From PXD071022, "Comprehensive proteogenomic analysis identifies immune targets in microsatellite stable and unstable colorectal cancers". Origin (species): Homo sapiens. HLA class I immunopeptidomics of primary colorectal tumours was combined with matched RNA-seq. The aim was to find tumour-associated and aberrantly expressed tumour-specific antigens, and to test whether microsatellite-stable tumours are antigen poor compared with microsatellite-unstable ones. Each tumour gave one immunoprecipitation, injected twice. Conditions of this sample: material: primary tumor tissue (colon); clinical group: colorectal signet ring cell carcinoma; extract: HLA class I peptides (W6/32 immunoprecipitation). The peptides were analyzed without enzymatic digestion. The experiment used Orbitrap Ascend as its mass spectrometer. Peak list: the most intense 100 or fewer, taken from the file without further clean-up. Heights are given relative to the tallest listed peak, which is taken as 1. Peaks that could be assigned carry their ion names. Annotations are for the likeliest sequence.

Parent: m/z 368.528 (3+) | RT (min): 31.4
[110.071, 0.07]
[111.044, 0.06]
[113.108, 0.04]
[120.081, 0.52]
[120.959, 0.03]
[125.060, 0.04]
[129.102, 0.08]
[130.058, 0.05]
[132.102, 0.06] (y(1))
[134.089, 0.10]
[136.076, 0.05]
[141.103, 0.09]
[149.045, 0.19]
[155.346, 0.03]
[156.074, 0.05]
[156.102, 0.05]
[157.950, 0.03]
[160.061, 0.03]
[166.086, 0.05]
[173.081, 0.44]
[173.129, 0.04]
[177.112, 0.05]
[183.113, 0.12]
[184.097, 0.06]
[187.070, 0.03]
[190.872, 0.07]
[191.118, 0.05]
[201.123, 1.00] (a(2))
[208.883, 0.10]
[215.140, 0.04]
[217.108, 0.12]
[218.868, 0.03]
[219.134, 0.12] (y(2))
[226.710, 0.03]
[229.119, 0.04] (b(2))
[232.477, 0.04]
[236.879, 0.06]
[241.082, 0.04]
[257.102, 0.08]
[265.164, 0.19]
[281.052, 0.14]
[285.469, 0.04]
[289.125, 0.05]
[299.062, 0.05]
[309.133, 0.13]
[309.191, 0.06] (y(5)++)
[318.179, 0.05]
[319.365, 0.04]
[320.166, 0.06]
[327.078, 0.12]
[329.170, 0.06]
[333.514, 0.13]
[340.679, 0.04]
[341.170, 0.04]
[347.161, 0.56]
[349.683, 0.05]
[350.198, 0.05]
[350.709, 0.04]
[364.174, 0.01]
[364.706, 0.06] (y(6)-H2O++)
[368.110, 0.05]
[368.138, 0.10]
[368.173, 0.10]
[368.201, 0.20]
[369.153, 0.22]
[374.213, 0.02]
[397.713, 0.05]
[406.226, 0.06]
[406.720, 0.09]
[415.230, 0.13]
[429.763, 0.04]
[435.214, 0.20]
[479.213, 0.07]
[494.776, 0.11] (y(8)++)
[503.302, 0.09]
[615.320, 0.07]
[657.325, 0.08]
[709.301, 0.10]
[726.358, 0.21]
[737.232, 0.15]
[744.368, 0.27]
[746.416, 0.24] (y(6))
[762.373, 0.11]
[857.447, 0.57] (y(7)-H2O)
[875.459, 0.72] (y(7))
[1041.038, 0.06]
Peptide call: DLEERKNSL
Est. probability: 99%
Formula: C45H78N14O18; Theoretical neutral mass: 1102.5619 Da; Backbone bonds with an ion: 6 of 8; Species: Homo sapiens; Order taken from the database: R5-N7